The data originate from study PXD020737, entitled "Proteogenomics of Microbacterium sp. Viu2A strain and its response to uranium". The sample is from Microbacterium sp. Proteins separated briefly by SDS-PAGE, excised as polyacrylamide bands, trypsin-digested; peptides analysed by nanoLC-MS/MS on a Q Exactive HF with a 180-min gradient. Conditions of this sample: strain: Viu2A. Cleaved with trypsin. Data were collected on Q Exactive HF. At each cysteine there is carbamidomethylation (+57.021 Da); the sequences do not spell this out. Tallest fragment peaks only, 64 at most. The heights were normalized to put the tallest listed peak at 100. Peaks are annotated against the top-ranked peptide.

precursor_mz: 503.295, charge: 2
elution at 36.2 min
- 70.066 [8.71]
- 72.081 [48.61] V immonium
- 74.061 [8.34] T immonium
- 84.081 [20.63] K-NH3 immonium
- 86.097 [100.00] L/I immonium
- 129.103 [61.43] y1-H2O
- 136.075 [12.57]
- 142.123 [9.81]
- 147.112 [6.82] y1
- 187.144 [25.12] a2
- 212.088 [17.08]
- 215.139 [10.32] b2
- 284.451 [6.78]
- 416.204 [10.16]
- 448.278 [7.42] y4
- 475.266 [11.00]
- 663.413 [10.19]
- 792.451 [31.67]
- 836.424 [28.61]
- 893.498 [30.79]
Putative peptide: ITETITTVK (probable)
Mods: none | Calculated mass: 1004.5754 Da | Cleavages seen: 3 of 8 | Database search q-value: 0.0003 | Measured neutral mass: 1004.575 Da | Residues whose order the peaks leave open: I1-T2, E3-I5, T6-V8